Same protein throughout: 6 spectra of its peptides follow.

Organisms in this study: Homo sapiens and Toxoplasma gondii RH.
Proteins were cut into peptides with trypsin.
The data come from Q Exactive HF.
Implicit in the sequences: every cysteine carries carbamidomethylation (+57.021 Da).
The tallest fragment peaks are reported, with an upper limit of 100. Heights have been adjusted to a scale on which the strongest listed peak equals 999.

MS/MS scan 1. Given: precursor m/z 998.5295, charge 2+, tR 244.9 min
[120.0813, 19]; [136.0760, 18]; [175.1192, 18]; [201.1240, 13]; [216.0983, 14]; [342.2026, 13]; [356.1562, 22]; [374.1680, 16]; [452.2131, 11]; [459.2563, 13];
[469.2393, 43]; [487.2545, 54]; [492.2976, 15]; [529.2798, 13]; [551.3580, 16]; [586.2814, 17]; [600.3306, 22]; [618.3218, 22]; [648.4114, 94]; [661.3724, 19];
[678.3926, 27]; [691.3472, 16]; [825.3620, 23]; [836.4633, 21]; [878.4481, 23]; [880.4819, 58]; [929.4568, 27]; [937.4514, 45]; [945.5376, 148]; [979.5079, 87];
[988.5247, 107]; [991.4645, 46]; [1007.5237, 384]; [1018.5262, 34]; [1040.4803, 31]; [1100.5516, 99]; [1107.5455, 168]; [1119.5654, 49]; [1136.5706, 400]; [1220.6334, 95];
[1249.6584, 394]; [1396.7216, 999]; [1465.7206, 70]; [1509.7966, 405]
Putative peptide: SASQLIFLEGNSASVGFLR 0.99
Matched peaks: y1 175.12, y4 492.30, y6 678.39, y8 836.46, y10 1007.52, y11 1136.57, y12 1249.66, y13 1396.72, y14 1509.80, b4 374.17, b5 487.25, b6 600.33, y6-17 661.37, b4-18 356.16, b5-18 469.24, a5 459.26, int. SQ 216.10, imm(F) 120.08

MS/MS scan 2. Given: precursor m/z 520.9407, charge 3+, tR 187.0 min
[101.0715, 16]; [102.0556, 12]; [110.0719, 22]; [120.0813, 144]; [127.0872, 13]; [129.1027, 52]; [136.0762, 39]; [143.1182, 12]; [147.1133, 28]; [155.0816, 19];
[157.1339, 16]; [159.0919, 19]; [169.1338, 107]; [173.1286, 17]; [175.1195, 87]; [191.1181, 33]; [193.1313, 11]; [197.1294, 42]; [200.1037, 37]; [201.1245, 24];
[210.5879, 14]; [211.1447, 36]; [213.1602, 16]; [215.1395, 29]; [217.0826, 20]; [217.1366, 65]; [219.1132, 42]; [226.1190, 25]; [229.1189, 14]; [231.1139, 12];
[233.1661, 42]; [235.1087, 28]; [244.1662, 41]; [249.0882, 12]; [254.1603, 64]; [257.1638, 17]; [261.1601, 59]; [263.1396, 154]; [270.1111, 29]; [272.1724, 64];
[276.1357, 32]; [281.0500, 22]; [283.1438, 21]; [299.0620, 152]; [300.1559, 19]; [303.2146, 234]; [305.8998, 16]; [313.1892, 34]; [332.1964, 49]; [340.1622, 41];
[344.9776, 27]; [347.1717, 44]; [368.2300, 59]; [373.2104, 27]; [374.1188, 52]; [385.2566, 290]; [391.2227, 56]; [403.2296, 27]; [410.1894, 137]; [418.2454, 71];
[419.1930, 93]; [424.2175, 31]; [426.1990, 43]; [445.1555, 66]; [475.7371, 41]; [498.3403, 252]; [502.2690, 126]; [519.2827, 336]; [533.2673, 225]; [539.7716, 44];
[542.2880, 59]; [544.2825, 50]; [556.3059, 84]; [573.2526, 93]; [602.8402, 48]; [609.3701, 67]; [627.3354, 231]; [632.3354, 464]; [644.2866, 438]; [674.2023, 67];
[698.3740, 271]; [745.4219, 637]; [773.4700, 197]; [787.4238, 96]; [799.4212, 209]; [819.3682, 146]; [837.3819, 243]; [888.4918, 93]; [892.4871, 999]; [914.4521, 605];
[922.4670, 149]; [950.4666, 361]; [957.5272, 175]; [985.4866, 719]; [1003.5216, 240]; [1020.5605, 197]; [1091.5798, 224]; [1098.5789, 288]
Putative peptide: LMAFLADTAAFHPR 0.99
Matched peaks: y1 175.12, y2 272.17, y4 556.31, y5 627.34, y6 698.37, y7 799.42, y8 914.45, y9 985.49, y10 1098.58, a2 217.14, int. LAD 300.16, int. AFL 332.20, imm(H) 110.07, imm(F) 120.08
Probably mixed in: RPHQCGTIQLDFQLPIR, 4+, precursor 520.53. Ions: b2 254.16, y3 385.26, b3 391.22, y4 498.34, b4 519.28, y6 773.47, b7 837.38, y7 888.49, b8 950.47

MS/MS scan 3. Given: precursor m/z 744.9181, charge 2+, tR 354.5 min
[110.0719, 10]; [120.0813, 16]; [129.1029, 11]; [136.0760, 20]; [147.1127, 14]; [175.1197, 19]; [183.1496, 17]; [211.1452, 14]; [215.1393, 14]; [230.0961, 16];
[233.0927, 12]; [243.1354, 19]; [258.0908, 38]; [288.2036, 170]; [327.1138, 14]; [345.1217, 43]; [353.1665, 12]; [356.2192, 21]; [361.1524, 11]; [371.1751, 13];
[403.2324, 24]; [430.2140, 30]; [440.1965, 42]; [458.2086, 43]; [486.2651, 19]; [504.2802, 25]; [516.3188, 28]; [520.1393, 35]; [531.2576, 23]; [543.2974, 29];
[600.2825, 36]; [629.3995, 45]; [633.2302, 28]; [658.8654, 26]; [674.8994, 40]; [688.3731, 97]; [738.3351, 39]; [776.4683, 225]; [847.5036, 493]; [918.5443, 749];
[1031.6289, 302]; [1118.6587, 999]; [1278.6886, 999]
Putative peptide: LPCSLAAFLLDLR 0.99
Matched peaks: y1 175.12, y2 288.20, y3 403.23, y4 516.32, y5 629.40, y6 776.47, y7 847.50, y8 918.54, y9 1031.63, y10 1118.66, y11 1278.69, y12^2 688.37, b2 211.15, b3 371.18, b4 458.21, b3-18 353.17, b4-18 440.20, a2 183.15, a4 430.21, int. PC-28 230.10, int. PC 258.09, int. PCS-18 327.11, int. PCS 345.12, int. CSL 361.15, int. PCSLAA 600.28, imm(F) 120.08

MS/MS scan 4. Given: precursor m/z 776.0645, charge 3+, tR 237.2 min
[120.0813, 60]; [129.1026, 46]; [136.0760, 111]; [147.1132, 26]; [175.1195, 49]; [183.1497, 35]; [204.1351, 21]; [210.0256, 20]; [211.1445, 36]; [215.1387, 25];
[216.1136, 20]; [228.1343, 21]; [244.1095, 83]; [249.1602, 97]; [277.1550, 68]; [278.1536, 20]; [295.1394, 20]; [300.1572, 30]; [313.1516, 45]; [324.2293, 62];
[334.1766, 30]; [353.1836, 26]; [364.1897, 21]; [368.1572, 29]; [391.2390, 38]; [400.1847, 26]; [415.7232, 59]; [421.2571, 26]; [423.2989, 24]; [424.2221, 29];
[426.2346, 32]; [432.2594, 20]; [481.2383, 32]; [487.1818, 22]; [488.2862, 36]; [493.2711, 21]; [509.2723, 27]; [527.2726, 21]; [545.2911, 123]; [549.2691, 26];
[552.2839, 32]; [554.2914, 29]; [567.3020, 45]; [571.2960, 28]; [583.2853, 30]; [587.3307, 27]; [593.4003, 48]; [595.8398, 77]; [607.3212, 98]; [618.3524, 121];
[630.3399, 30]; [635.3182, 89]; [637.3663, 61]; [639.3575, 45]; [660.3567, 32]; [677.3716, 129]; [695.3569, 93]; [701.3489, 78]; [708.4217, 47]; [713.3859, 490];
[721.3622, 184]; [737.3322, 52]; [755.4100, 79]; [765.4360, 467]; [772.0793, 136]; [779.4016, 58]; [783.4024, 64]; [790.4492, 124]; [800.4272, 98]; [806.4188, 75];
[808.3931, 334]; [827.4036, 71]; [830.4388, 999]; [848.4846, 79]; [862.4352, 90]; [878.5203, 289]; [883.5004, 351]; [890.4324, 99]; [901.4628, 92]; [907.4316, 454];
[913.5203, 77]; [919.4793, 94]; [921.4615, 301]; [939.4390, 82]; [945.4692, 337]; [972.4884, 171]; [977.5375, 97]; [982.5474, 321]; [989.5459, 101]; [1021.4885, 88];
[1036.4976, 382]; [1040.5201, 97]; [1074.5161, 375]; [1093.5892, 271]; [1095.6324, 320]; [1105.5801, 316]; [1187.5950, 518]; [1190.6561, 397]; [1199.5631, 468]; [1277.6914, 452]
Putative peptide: GWVQQQLAEVLEDPDSVKER 0.99
Matched peaks: y1 175.12, y3 432.26, y5 618.35, y7 830.44, y7^2 415.72, y8 945.47, y9 1074.52, y10 1187.60, y14^2 800.43, b2 244.11, b9 1040.52, y11-17^2 635.32, y16-18^2 919.48, a2 216.11, int. AEV 300.16

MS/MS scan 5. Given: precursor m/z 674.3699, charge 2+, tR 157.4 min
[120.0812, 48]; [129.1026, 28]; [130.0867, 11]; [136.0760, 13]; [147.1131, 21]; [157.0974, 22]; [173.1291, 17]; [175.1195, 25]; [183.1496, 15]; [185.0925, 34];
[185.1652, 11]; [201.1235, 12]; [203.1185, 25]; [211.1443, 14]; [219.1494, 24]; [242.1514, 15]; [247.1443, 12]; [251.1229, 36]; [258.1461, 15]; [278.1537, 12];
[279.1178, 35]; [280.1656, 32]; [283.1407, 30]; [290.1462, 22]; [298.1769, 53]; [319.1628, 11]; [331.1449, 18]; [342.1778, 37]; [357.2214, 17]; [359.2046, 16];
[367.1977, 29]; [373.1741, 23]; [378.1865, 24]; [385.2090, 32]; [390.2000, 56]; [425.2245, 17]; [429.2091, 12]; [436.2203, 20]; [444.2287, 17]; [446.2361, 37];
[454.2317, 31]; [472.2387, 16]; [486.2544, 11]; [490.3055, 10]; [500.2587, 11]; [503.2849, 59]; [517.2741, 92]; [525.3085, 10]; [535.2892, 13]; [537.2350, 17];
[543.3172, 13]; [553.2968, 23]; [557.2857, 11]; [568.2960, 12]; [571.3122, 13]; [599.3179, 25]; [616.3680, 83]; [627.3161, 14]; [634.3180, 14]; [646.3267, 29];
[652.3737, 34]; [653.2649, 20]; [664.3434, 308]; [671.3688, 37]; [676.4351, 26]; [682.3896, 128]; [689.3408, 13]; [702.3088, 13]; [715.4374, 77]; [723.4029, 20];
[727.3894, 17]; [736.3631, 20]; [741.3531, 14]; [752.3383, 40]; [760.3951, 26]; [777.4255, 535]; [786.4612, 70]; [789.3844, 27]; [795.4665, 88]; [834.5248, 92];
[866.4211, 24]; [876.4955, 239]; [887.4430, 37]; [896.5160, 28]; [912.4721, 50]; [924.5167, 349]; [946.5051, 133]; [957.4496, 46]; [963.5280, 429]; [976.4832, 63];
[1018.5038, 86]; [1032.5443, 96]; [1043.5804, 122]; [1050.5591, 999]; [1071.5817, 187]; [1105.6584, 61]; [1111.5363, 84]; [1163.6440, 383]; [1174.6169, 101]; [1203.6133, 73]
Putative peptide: SPLSSVLFASPSR 0.99
Matched peaks: y1 175.12, y3 359.20, y4 446.24, y5 517.27, y6 664.34, y7 777.43, y8 876.50, y9 963.53, y10 1050.56, y11 1163.64, b2 185.09, b3 298.18, b4 385.21, b5 472.24, b6 571.31, y3-17 342.18, y4-17 429.21, y6-18 646.33, y7-17 760.40, y9-17 946.51, y10-18 1032.54, b3-18 280.17, b4-18 367.20, b5-18 454.23, b6-18 553.30, a2 157.10, a6 543.32, int. LS-28 173.13, int. PL-28 183.15, int. LS 201.12, int. PL 211.14, imm(F) 120.08

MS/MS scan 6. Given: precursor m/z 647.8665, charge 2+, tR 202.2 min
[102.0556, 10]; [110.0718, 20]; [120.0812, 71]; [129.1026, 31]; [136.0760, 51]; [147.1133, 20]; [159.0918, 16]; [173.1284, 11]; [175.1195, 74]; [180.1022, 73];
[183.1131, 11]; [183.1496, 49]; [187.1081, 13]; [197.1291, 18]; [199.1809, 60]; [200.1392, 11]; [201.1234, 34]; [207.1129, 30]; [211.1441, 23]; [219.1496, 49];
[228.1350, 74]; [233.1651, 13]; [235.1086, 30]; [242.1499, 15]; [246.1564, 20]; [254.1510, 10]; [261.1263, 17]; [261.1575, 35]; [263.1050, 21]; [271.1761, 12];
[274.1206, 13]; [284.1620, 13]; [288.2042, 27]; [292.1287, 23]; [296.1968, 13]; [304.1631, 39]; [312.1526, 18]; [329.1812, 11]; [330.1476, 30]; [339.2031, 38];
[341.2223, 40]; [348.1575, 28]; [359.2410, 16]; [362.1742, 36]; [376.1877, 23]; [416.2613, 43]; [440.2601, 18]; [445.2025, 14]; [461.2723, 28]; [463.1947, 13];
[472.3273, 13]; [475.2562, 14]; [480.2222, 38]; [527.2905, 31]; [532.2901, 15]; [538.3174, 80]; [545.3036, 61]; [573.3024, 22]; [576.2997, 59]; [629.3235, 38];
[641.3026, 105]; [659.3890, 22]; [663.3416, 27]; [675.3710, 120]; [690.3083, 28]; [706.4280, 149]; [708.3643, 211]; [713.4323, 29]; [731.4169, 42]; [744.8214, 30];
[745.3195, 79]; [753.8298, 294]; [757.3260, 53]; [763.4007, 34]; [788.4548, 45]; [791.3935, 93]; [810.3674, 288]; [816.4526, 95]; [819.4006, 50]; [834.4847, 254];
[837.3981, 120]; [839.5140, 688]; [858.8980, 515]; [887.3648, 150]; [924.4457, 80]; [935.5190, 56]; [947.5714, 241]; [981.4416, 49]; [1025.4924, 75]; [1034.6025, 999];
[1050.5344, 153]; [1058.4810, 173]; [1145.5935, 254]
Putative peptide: LM(+15.99)SLQSFLLAR 0.99
Matched peaks: y1 175.12, y2 246.16, y3 359.24, y4 472.33, y6 706.43, y7 834.48, y8 947.57, y9 1034.60, b2 261.13, b3 348.16, b2-64 197.13, b3-64 284.16, b3-18 330.15, int. SLQ 329.18, imm(F) 120.08

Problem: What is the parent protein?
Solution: Uncharacterized protein (BN1205_034040, V5B4G9, Toxoplasma gondii).